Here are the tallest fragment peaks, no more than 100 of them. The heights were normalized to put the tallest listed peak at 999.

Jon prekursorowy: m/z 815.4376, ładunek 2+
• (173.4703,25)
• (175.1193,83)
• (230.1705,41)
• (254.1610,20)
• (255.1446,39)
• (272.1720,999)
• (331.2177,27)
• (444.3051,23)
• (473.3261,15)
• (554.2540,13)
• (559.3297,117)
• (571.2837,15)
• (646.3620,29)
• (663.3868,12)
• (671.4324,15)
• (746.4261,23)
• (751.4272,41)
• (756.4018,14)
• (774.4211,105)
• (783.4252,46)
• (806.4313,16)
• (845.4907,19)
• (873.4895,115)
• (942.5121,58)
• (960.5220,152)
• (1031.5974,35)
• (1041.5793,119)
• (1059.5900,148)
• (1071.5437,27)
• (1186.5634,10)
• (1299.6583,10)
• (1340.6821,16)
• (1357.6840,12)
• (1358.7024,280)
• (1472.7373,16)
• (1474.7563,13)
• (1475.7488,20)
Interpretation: [TMT6plex]-TLDSQVSVPSDPR (almost certain)
Modifications: a TMT 6/10/11-plex tag on the N-terminus
Elemental formula: C66[13C]4H117N18[15N]O25
Monoisotopic mass: 1628.8573 Da
Mass error: +2.1 ppm
Matched intensity: 92%
Bond coverage: 10 of 12
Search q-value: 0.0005
Observed mass: 1628.861 Da
Order not shown by the fragments: P9-D11
What each peak is: 272.1720 y2, 1358.7024 b11, 960.5220 b7, 1059.5900 b8, 1041.5793 b8-H2O, 559.3297 b3, 873.4895 b6, 774.4211 b5, 175.1193 y1, 942.5121 b7-H2O, 230.1705 cleaved tag, 255.1446 y2-NH3, 1031.5974 a8, 646.3620 b4, 331.2177 b1, 1071.5437 y10, 746.4261 a5, 444.3051 b2, 254.1610 y2-H2O, 845.4907 a6, 806.4313 parent-H2O 2+, 1340.6821 b11-H2O, 571.2837 y5, 554.2540 y5-NH3, 1299.6583 y12, 1186.5634 y11

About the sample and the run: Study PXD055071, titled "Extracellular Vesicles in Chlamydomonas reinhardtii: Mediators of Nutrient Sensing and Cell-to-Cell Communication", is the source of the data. The sample originates from Chlamydomonas reinhardtii. Recorded for this sample: material: extracellular vesicles from culture medium. The protein sample was treated with trypsin for digestion. Instrument and fragmentation method: Orbitrap Fusion, HCD.